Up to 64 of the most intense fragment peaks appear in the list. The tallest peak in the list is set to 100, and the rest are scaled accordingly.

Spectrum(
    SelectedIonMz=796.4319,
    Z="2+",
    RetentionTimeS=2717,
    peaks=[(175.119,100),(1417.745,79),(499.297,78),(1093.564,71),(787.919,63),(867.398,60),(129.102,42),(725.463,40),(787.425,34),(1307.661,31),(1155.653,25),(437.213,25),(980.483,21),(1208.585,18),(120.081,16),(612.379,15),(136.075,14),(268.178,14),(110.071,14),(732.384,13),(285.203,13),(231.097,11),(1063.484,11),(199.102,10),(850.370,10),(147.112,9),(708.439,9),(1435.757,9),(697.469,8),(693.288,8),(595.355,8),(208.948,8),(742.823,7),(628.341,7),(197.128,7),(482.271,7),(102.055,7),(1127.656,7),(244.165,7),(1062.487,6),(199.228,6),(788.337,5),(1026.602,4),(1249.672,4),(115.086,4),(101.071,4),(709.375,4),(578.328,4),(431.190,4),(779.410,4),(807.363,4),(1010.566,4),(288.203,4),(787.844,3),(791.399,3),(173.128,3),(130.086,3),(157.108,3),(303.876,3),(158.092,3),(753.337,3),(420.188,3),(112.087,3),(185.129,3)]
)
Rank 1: KRVDIIPGFEFDR [very strong]
Mods: none; Formula: C73H114N20O20; Monoisotopic mass: 1590.8518 Da; Protein match: Aminopeptidase B (RNPEP, Q9H4A4); Location: 469-481; Protein's organism: Homo sapiens
Ion assignments: 102.06 -> imm. E | 112.09 -> imm. R-NH3 | 120.08 -> imm. F | 157.11 -> y1-H2O | 158.09 -> y1-NH3 | 175.12 -> y1 | 268.18 -> b2-NH3 | 285.20 -> b2 | 420.19 -> y3-NH3 | 431.19 -> int(PGFE) | 437.21 -> y3 | 482.27 -> b4-NH3 | 499.30 -> b4 | 578.33 -> b10++ | 595.36 -> b5-NH3 | 612.38 -> b5 | 693.29 -> int(PGFEFD) | 697.47 -> a6 | 708.44 -> b6-NH3 | 709.38 -> b12++ | 725.46 -> b6 | 732.38 -> y12++ | 787.43 -> precursor-H2O++ | 787.92 -> precursor-NH3++ | 850.37 -> y7-NH3 | 867.40 -> y7 | 980.48 -> y8 | 1026.60 -> b9 | 1093.56 -> y9 | 1127.66 -> a10 | 1155.65 -> b10 | 1208.59 -> y10 | 1307.66 -> y11 | 1417.75 -> b12

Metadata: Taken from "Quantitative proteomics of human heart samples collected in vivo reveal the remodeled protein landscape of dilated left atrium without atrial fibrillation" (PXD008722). The sample is from Homo sapiens. Recorded for this sample: material: right atrium biopsy; clinical group: mitral valve regurgitation; fraction: 3. Digest: trypsin. Instrument used: Q Exactive. Fragmentation used: HCD.